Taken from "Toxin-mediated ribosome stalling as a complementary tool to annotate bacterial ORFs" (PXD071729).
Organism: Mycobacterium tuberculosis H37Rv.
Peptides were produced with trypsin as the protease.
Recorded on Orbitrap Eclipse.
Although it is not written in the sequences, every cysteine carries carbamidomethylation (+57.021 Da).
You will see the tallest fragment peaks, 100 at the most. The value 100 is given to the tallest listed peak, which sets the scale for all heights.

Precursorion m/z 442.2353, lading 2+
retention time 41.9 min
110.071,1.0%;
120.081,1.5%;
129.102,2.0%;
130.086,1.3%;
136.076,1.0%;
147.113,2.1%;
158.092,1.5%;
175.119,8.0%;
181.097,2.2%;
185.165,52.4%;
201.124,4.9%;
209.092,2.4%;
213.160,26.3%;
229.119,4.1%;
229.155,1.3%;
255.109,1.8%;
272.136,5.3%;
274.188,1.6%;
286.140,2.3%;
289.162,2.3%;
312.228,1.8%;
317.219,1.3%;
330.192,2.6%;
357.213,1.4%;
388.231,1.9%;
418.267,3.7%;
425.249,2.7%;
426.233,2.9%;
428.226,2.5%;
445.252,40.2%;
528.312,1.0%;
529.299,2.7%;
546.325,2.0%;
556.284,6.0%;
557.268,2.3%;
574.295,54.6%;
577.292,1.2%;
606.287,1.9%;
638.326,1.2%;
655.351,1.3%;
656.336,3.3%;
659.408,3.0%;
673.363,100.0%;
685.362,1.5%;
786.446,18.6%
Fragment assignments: 147.113 y1, 556.284 y6, 213.160 b2, 129.102 y1-H2O, 130.086 y1-NH3, 185.165 a2, 286.140 IDG internal, 110.071 imm. H
Assignment: VIDGSGAHK (90%)
Precursor mass error: +0.1 ppm | Bonds covered: 3 of 8 | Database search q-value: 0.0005 | Source protein: Medium/long-chain-fatty-acid--[acyl-carrier-protein] ligase MbtM (mbtM, P9WQ41) | Protein's organism: Mycobacterium tuberculosis | Measured neutral mass: 882.456 Da